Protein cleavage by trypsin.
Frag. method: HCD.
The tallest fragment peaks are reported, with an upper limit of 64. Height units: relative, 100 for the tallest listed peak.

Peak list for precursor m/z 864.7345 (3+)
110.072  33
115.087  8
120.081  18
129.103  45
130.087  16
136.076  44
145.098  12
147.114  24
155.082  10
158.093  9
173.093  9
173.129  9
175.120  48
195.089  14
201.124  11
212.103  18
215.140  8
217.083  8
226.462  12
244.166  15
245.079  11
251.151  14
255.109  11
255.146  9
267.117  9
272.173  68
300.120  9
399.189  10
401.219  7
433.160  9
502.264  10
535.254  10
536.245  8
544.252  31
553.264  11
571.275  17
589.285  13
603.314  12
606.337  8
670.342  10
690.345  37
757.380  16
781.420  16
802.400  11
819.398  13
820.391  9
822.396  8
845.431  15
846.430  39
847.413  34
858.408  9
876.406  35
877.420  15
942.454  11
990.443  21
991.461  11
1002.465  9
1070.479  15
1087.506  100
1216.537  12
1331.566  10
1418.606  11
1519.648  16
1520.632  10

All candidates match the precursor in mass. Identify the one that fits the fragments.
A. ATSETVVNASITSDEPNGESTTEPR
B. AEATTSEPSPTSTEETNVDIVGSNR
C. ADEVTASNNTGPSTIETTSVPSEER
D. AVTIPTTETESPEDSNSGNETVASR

Chosen: A (ATSETVVNASITSDEPNGESTTEPR).

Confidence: very high
Peak identities:
y(10)	1087.506
y(2)	272.173
y(1)	175.120
y(6)	690.345
y(8)	876.406
y(10)++	544.252
y(9)	990.443
PN internal	212.103
b(6)-H2O	571.275
y(14)	1519.648
y(10)-NH3	1070.479
b(6)	589.285
y(7)	819.398
y(5)	603.314
y(11)	1216.537
a(2)	145.098
TV internal	201.124
b(10)-H2O	942.454
y(13)	1418.606
DE internal	245.079
b(8)	802.400
b(7)-H2O	670.342
b(2)-H2O	155.082
y(10)-H2O++	535.254
y(4)	502.264
y(12)	1331.566
y(8)-H2O	858.408
b(2)	173.093
y(19)++	1002.465
y(1)-NH3	158.093
TSDE internal	433.160
y(2)-NH3	255.146
TV-CO internal	173.129
SE internal	217.083
IT internal	215.140
y(3)	401.219